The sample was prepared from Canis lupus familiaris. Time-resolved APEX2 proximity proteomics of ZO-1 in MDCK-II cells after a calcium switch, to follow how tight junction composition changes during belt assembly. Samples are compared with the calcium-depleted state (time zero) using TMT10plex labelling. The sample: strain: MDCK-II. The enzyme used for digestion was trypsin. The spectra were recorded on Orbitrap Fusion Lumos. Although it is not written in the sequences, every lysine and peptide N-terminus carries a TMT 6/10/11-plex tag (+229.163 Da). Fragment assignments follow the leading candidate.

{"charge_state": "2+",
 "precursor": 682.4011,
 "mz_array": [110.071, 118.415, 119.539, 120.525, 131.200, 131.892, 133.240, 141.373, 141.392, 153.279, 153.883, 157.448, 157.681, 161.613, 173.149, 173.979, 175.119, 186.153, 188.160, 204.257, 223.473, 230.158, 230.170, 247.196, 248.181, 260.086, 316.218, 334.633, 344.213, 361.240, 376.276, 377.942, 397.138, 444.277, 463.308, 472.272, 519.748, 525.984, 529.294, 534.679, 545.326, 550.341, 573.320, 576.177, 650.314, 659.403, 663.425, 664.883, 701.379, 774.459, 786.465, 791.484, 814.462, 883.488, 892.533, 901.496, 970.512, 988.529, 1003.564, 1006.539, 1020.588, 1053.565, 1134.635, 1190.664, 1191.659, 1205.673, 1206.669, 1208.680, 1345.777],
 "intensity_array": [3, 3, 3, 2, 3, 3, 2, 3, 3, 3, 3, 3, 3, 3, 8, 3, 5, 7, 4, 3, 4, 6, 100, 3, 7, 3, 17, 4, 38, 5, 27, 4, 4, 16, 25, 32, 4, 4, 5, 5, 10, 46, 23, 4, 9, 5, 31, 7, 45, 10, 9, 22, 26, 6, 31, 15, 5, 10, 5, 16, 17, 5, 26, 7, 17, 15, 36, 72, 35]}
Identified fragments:
ion	m/z
y1 +K	376.276
y2 +S	463.308
y3 +S	550.341
y4 +L	663.425
y5 +Q	791.484
y6 +T	892.533
y7 +Q	1020.588
b1 +N	344.213
b2 +Q	472.272
b3 +T	573.320
b4 +Q	701.379
b5 +L	814.462
b6 +S	901.496
b7 +S	988.529
y5-NH3	774.459
y7-NH3	1003.564
b6-H2O	883.488
b7-H2O	970.512
a1	316.218
a2	444.277
a3	545.326
a5	786.465
cleaved tag	230.170
Proposed peptide: NQTQLSSK
ID confidence: 99%
Modified residues: only the fixed ones; Chemical formula: C52[13C]8H104N14[15N]2O19; Precursor mass error: +0.3 ppm; Share of listed intensity explained: 60%; Bond coverage: 7 of 7; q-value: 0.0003; From protein: non-specific serine/threonine protein kinase (STK10, A0A8C0PY59); Organism: Canis lupus